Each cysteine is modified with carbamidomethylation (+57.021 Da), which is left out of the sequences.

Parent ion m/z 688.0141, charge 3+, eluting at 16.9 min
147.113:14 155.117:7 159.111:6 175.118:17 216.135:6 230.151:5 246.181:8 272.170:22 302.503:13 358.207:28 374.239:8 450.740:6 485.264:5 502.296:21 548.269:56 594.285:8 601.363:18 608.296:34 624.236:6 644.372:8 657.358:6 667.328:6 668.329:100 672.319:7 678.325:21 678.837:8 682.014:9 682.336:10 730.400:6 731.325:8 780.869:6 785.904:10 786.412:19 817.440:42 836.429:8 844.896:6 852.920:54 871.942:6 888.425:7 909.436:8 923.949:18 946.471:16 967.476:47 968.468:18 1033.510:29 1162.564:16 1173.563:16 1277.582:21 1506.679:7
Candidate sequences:
#1 KSAAPTTKDESESEVQQVK (confident, 99%)
PTMs: none; Molecular formula: C85H144N24O35; Mass error: -1.0 ppm; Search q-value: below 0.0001; Protein's organism: Nasonia vitripennis; Neutral mass: 2061.020 Da; Order not fixed by the main ion series: P5-T7
Assignments:
147.113	y1
246.181	y2
374.239	y3
502.296	y4
601.363	y5
730.400	y6
817.440	y7
946.471	y8
1033.510	y9
1162.564	y10
1277.582	y11
852.920	y15(2+)
888.425	y16(2+)
923.949	y17(2+)
967.476	y18(2+)
216.135	b2
358.207	b4
657.358	b7
450.740	b9(2+)
731.325	b14(2+)
780.869	b15(2+)
844.896	b16(2+)
485.264	y4-NH3
682.014	p-H2O(3+)
682.336	p-NH3(3+)
672.319	PTTKDE internal

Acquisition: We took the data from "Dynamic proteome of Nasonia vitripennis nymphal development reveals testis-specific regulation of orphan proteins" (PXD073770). Sample species: Nasonia vitripennis. Proteomic profiling of heads, legs and testes of Nasonia vitripennis males across four successive pupal stages (white, red-eyed white, bicolor, black nymph), with a focus on testis differentiation. Each tissue and stage was sampled as three independent pools of 64 wasps. Digestion enzyme: trypsin. Instrument of acquisition: Q Exactive HF.